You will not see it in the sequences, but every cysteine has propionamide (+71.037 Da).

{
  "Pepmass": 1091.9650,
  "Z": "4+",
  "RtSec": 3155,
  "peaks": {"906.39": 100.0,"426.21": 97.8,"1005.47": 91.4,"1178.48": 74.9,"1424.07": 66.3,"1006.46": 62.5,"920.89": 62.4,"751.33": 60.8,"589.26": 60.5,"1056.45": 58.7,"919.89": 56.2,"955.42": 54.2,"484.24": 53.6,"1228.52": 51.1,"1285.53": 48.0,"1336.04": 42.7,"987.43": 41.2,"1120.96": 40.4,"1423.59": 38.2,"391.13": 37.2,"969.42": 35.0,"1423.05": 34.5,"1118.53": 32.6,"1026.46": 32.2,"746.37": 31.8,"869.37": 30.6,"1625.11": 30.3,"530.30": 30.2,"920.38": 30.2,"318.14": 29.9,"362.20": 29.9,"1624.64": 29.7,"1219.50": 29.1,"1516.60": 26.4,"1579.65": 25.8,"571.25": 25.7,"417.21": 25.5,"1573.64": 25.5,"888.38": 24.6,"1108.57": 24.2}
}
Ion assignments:
y(3): 362.20
y(6): 751.33
y(8): 955.42
y(9): 1026.46
y(13): 1579.65
y(15)++: 869.37
y(16)++: 919.89
y(17)++: 969.42
y(18)++: 1056.45
y(19)++: 1120.96
y(20)++: 1178.48
y(22)++: 1285.53
y(23)++: 1336.04
y(27)++: 1573.64
b(5): 589.26
b(8): 906.39
b(9): 1005.47
b(10): 1118.53
y(21)-NH3++: 1219.50
b(5)-H2O: 571.25
b(8)-H2O: 888.38
b(9)-H2O: 987.43
int(PGY): 318.14
int(CTD): 391.13
int(PGYV): 417.21
Candidates:
1. ALTCEPGYVLTDGECTDVDECVTGTHNCQAGFSCQNTK (confidence 0.90)
Modifications: only the fixed ones; Chemical formula: C178H278N50O68S5; Monoisotopic mass: 4363.8436 Da; Error: -2.9 ppm; Matched intensity: 62%; Protein match: Fibulin-2 (Fbln2, P37889); Location: 785-822; Residues whose order the peaks leave open: A1-E5, P6-Y8, D12-C15, D17-V18, G24-T25, H26-Q29, G31-F32, S33-Q35, N36-K38

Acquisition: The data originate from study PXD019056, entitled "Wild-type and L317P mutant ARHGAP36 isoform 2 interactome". The sample under study is from Mus musculus. Proteolysis: trypsin.